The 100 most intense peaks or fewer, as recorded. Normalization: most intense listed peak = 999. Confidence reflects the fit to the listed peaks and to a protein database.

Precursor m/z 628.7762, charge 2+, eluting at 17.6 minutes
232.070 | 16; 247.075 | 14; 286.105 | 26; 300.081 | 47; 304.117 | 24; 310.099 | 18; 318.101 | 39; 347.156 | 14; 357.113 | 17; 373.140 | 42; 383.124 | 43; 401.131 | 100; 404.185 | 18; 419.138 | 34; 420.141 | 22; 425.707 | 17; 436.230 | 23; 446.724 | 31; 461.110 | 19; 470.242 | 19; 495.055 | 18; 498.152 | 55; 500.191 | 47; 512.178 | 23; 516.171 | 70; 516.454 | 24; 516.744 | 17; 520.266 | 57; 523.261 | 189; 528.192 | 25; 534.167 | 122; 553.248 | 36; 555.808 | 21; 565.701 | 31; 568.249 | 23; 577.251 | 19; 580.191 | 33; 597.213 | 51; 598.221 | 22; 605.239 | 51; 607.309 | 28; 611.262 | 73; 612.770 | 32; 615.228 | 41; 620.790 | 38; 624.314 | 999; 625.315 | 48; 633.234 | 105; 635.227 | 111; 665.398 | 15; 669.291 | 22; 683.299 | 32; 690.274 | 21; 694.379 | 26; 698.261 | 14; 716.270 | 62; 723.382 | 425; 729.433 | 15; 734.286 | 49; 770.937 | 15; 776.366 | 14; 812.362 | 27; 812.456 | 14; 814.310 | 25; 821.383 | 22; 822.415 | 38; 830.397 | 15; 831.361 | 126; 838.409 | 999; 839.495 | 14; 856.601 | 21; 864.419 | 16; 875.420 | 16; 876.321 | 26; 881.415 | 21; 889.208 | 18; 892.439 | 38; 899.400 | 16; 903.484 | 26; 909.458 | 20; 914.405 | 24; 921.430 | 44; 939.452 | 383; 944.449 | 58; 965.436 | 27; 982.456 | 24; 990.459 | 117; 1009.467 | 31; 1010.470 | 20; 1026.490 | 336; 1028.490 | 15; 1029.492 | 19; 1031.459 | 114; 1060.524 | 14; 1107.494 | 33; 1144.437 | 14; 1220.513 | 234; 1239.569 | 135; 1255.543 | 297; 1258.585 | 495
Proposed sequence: DDSTDVTSNFR
P(correct): 99%
Competing matches: nothing close
Mods: none; Formula: C50H77N15O23; Calculated mass: 1255.5317 Da; Error: +4.9 ppm; Matched intensity: 54%; Backbone bonds with an ion: 7 of 10; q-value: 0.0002; Observed mass: 1255.538 Da
Labelled peaks: y3 436.230, y4 523.261, y5 624.314, y6 723.382, y7 838.409, y8 939.452, y9 1026.490, b4 419.138, b5 534.167, b6 633.234, b7 734.286, y7-NH3 821.383, y8-H2O 921.430, y9-NH3 1009.467, b3-H2O 300.081, b4-H2O 401.131, b6-H2O 615.228, b7-H2O 716.270, a6 605.239, y5 isotope 625.315, y9-NH3 isotope 1010.470

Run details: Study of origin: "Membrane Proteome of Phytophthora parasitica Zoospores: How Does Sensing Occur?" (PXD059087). Taxonomy: Phytophthora nicotianae. Recorded for this sample: material: zoospore flagella membrane fraction; time: zoospore stage; medium: V8 liquid medium, then 2% water agar for 7 days, zoospores released in water; extract: membrane-enriched (Mem-PER), SDS-PAGE gel band in-gel tryptic digest. Proteins were subjected to digestion with trypsin. Run on timsTOF Pro.